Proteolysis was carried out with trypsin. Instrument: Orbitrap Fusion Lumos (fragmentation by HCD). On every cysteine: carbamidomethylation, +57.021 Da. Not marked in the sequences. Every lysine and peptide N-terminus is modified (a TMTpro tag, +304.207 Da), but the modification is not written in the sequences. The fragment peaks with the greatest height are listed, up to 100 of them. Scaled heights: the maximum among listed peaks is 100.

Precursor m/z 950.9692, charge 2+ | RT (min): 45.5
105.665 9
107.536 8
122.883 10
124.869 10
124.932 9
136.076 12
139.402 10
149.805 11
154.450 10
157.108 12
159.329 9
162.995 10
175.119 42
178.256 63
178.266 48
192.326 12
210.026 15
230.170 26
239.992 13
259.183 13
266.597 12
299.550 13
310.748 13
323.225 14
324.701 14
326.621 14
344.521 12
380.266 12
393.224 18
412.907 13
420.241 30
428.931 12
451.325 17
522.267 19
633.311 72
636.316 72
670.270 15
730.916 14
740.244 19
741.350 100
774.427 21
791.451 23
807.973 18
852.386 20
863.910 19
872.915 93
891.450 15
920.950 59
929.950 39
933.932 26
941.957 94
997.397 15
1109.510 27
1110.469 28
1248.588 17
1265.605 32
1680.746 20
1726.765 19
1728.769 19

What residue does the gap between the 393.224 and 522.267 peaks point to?
With a residue mass of 129.043, glutamate (E) matches the gap of 129.043.

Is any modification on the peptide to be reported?
Nope.

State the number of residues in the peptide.
The peptide has 13 residues.

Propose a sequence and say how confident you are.
DTDSEEEIREAFR [very high, 99%]

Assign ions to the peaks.
157.11 y1-18, 175.12 y1, 393.22 y3, 420.24 b1, 522.27 y4, 633.31 y10^2, 636.32 b3, 741.35 y12^2, 774.43 y6-17, 791.45 y6, 852.39 b5, 863.91 b12^2, 941.96 p-18^2, 1110.47 b7, 1248.59 y10-17, 1265.61 y10

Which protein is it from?
Calmodulin-1 (Calm1, P0DP26), residues 79 to 91 (shared; other genes: 2).

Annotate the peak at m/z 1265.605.
The peak at m/z 1265.605 belongs to y10, i.e. the last 10 residues (SEEEIREAFR), charge 1+.

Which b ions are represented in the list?
b1, b3, b5, b7 and b12.

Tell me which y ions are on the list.
y1, y3, y4, y6, y10 and y12.